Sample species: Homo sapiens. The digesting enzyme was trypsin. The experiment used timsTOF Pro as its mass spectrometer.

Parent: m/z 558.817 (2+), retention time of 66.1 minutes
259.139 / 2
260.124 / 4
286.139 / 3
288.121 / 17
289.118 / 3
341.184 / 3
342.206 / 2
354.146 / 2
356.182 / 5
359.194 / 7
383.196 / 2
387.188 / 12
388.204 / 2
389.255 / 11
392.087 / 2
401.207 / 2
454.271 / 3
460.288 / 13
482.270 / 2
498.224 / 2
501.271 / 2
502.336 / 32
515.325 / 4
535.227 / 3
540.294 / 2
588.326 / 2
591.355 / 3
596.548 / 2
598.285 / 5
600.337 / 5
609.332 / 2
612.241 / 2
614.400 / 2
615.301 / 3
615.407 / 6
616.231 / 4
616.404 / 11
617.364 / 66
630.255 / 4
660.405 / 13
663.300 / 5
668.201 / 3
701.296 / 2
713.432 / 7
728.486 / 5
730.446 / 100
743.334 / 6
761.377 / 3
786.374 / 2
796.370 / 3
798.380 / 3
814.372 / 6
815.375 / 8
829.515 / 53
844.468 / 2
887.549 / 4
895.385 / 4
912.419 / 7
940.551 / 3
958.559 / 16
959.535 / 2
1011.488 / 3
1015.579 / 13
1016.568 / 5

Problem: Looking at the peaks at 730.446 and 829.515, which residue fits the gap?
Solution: The gap amounts to 99.069; the matching residue is valine (V) at residue mass 99.068.

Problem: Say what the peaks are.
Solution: [(389.26, "y3 +LTR"), (502.34, "y4 +I"), (617.36, "y5 +D"), (730.45, "y6 +L"), (829.52, "y7 +V"), (958.56, "y8 +E"), (1015.58, "y9 +G"), (288.12, "b3 +TGE"), (387.19, "b4 +V"), (615.30, "b6 +LD"), (259.14, "y2-NH3"), (600.34, "y5-NH3"), (940.55, "y8-H2O"), (260.12, "a3"), (359.19, "a4"), (286.14, "internal GEV"), (342.21, "internal EVL")]

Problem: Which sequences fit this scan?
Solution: TGEVLDILTR - 0.99

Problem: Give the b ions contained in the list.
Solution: b3, b4 and b6.